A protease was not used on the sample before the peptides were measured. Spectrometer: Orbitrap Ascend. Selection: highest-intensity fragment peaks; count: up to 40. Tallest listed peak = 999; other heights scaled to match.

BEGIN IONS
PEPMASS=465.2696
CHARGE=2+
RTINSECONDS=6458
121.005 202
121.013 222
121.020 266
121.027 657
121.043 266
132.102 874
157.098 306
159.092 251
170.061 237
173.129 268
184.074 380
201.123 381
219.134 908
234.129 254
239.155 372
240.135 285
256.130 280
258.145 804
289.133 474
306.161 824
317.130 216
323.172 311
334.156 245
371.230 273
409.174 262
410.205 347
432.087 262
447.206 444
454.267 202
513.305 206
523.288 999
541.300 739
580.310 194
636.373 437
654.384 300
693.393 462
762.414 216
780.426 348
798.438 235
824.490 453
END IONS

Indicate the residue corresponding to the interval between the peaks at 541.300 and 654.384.
Gap of 113.084 observed, consistent with residue mass 113.084 for leucine or isoleucine (L/I).

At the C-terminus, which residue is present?
Leucine or isoleucine, written L/I.

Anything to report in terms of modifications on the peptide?
No, there is none to report.

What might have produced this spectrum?
SPAATLLGSL
Certainty: highly likely, 95%

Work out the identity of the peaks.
{"y1": 132.102, "a2": 157.098, "y2-18": 201.123, "y2": 219.134, "internal-PAA": 240.135, "b3": 256.130, "y3-18": 258.145, "y4-18": 371.230, "b5-18": 410.205, "internal-PAATL": 454.267, "a6": 513.305, "b6-18": 523.288, "b6": 541.300, "b7-18": 636.373, "b7": 654.384, "b8-18": 693.393, "b9-18": 780.426, "b9": 798.438, "y9-18": 824.490}

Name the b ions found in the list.
b3, b6, b7 and b9.